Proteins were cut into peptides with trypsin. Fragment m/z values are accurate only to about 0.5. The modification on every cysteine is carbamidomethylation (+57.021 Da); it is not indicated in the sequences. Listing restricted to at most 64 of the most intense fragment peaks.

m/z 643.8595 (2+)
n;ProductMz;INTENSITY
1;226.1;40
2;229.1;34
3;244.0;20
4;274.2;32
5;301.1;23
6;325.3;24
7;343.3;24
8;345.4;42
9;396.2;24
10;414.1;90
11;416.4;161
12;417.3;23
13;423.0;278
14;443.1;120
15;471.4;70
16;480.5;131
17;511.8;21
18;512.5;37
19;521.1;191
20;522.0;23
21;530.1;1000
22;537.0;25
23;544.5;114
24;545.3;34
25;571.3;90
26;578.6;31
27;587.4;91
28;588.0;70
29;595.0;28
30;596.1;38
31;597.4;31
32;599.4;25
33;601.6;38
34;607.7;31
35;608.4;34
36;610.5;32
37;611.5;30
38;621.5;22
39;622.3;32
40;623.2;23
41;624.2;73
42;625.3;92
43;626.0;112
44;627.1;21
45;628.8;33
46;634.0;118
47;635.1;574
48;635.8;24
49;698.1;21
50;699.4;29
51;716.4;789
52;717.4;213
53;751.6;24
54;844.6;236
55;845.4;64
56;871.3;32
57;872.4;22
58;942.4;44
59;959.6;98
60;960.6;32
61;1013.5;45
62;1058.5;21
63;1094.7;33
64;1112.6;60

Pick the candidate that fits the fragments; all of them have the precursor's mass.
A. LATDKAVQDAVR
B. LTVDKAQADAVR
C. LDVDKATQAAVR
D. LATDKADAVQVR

Answer C: LDVDKATQAAVR. b and y ions matched: 11 for A, 10 for B, 20 for C and 6 for D.

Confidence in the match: 0.99
Annotated peaks:
229.1	b2
274.2	y2
345.4	y3
416.4	y4
417.3	y4 13C
423.0	y8^2
443.1	b4
480.5	y9^2
521.1	y10-18^2
530.1	y10^2
544.5	y5
545.3	y5 13C
571.3	b5
587.4	y11^2
625.3	b6-17
635.1	precursor-18^2
699.4	y7-17
716.4	y7
717.4	y7 13C
844.6	y8
871.3	b8
872.4	b8 13C
959.6	y9
960.6	y9 13C
1013.5	b10
1058.5	y10
1094.7	b11-18
1112.6	b11